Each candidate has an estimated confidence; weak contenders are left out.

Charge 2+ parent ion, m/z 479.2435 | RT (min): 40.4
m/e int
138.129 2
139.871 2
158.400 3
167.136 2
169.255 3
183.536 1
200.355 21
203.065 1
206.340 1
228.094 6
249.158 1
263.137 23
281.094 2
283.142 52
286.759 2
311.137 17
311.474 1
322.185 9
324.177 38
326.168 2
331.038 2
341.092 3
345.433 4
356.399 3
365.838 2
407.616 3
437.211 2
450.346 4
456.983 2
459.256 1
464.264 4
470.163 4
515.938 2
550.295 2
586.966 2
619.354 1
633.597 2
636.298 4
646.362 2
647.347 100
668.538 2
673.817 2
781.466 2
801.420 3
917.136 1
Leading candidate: YFPLN(+0.98)FR - 95%
PTMs: deamidation on N5 | Theoretical neutral mass: 956.4756 Da | Mass error: -3.3 ppm | Matched intensity: 65% | Cleavages seen: 4 of 6 | Order not fixed by the main ion series: Y1-F2, F6-R7
Peak identities:
647.347  y_5
283.142  a_2
324.177  y_5^2
311.137  b_2
322.185  y_2
636.298  b_5
550.295  y_4
326.168  int(PLN(+0.98))
437.211  y_3

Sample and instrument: The sample analysed here came from Bombyx mori. Proteins extracted, separated by SDS-PAGE, in-gel digested; peptides analysed by shotgun nanoflow LC-MS/MS on an Ettan MDLC system coupled to an LTQ-Orbitrap. The peptides come from proteins digested with trypsin. Acquisition instrument: LTQ Orbitrap.